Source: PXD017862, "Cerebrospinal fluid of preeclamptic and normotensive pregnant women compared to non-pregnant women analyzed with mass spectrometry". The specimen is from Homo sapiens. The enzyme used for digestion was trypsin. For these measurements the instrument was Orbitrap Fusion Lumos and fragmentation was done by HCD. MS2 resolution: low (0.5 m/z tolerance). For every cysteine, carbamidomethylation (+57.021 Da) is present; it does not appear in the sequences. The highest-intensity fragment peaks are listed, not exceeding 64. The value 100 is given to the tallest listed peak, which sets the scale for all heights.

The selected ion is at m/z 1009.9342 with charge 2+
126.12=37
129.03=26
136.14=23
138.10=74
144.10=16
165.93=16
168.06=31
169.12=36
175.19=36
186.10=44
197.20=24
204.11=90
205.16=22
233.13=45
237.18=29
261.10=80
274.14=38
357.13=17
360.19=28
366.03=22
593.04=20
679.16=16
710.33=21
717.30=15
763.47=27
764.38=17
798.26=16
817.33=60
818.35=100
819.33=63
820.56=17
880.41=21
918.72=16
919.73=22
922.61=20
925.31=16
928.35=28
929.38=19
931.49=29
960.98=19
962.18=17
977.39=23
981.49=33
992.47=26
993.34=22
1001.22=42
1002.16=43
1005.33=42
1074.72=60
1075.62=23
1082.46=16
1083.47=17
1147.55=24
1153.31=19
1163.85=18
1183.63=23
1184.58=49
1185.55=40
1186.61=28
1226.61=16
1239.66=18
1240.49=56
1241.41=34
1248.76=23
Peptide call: YPVCGSDGTTYPSGCQ(+0.98)LR
Chance of being right: 90%
Alternative assignments: none
Theoretical neutral mass: 2017.8510 Da | Precursor error: +1.4 ppm | Bonds covered: 9 of 17 | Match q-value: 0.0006 | From protein: Insulin-like growth factor-binding protein 7 (IGFBP7, Q16270) | Location: 117-134 | Measured neutral mass: 2017.854 Da | Residues the ladder does not order: C4-D7, P12-L17
Peak assignments: y1+ 175.19, a2+ 233.13, b2+ 261.10, b3+ 360.19, y7+ 818.35, y7+ iso1 819.33, y17++ 928.35, y8+ 981.49, parent-H2O++ 1001.22, y9+ 1082.46, y10+ 1183.63, y11+ 1240.49, y11+ iso1 1241.41